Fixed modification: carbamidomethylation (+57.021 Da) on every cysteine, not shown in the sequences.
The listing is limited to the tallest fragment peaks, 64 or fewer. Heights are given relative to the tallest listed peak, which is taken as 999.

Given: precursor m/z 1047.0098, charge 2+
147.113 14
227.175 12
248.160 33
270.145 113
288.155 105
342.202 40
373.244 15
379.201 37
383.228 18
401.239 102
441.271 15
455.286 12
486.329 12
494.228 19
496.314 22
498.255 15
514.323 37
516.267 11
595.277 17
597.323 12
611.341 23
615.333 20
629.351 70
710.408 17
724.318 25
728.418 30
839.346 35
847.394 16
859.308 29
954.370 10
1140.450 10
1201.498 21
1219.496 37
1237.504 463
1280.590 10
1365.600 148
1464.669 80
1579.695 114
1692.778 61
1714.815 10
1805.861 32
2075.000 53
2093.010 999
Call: SSILLDVKPWDDETDMTK
Estimated confidence: near certain, 99%
Chemical formula: C91H145N21O33S; Calculated monoisotopic mass: 2092.0034 Da; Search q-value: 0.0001; Measured neutral mass: 2092.005 Da; Order taken from the database: S1-I3
Peak annotations:
- 147.113: y1
- 227.175: internal IL
- 248.160: y2
- 270.145: b3-H2O
- 288.155: b3
- 342.202: internal LLD
- 373.244: a4
- 379.201: y3
- 383.228: b4-H2O
- 401.239: b4
- 441.271: internal LLDV
- 455.286: internal ILLD
- 486.329: a5
- 494.228: y4
- 496.314: b5-H2O
- 514.323: b5
- 595.277: y5
- 611.341: b6-H2O
- 629.351: b6
- 710.408: b7-H2O
- 724.318: y6
- 728.418: b7
- 839.346: y7
- 954.370: y8
- 1140.450: y9
- 1219.496: y10-H2O
- 1237.504: y10
- 1365.600: y11
- 1464.669: y12
- 1579.695: y13
- 1692.778: y14
- 1714.815: b15
- 1805.861: y15
- 2093.010: p

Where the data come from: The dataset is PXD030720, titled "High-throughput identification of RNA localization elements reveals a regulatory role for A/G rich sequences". The sample material stems from Mus musculus. The sample: material: RNA pull-down eluate from differentiated neuronal cell lysate; extract: desthiobiotinylated RNA affinity purification. The protein sample was treated with trypsin for digestion. Instrument: Q Exactive HF. Processing: isotope clusters collapsed and converted to charge 1; other peaks left as measured.